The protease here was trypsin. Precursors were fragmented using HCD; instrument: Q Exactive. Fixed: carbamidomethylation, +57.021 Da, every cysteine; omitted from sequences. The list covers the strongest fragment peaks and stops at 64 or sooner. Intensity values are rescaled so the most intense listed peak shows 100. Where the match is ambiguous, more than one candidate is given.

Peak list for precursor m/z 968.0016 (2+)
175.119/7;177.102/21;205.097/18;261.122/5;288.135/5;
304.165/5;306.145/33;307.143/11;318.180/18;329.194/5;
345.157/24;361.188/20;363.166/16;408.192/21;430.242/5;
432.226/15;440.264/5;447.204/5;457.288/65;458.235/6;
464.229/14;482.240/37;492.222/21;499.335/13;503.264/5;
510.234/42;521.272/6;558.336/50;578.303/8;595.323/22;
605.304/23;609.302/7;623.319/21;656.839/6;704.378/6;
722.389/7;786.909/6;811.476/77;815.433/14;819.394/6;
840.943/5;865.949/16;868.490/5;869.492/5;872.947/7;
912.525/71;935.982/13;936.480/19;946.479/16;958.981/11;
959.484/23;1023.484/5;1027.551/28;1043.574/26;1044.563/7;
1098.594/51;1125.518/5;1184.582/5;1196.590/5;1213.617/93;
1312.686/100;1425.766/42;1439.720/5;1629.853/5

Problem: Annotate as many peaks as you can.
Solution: {"457.29": "y4", "558.34": "y5 +T", "811.48": "y8 +PGV", "912.53": "y9 +T", "1027.55": "y10 +D", "1098.59": "y11 +A", "1213.62": "y12 +D", "1312.69": "y13 +V", "656.84": "y13 2+", "1425.77": "y14 +I", "1629.85": "y16 +GF", "815.43": "y16 2+", "865.95": "y17 2+ +T", "205.10": "b2 +GF", "306.15": "b3 +T", "363.17": "b4 +G", "510.23": "b5 +F", "623.32": "b6 +I", "722.39": "b7 +V", "1023.48": "b10 +DAD", "440.26": "y4-NH3", "1196.59": "y12-NH3", "288.14": "b3-H2O", "345.16": "b4-H2O", "492.22": "b5-H2O", "605.30": "b6-H2O", "704.38": "b7-H2O", "819.39": "b8-H2O", "177.10": "a2", "482.24": "a5", "595.32": "a6", "959.48": "parent-NH3 2+", "318.18": "int. GFI"}

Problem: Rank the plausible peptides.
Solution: GFTGFIVDADTPGVTPGRK
P(correct): 99%

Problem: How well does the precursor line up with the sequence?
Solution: Theory gives m/z 968.0022; the error is then -0.6 ppm.